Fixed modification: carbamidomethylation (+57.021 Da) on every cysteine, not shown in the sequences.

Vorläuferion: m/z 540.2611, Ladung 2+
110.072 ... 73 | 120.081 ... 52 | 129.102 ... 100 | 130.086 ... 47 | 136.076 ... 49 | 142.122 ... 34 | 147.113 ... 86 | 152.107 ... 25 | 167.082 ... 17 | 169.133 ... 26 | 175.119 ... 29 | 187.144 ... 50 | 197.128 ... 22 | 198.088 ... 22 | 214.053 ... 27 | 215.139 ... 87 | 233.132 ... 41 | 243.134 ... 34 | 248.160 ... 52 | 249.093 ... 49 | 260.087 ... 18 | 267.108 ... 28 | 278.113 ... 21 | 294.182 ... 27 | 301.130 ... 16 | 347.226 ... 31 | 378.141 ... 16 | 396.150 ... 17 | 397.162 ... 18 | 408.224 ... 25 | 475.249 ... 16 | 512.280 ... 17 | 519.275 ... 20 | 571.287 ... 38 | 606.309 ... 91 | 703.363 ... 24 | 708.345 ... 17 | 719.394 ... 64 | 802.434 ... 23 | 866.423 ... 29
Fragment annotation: 147.11 = y1+, 294.18 = y2+, 408.22 = y3+, 571.29 = y4+, 708.35 = y5+, 243.13 = b2+, 129.10 = y1-H2O+, 130.09 = y1-NH3+, 215.14 = a2+, 378.14 = EEH-H2O internal, 396.15 = EEH internal, 110.07 = imm(H), 120.08 = imm(F), 136.08 = imm(Y)
Sequence: LEEHYNFK (0.99)
Modifications: none
Formula: C50H70N12O15
Share of listed intensity explained: 45%
Backbone bonds with an ion: 6 of 7
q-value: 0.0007
From protein: Phosphoadenosine phosphosulphate reductase domain-containing protein (PHATR_25956, B5Y5U1)
Position in protein: 131-138
Neutral mass: 1078.508 Da
Residues whose order the peaks leave open: L1-E2
Probably mixed in: LTM[Oxidation]ISGDVTK [z=2] - 248.16 = y2+, 347.23 = y3+, 519.28 = y5+, 606.31 = y6+, 719.39 = y7+

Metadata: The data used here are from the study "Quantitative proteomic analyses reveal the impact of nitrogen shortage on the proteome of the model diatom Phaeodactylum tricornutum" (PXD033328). The sample was taken from Phaeodactylum tricornutum. Digestion enzyme: trypsin. Acquisition details: instrument Q Exactive HF, fragmentation HCD.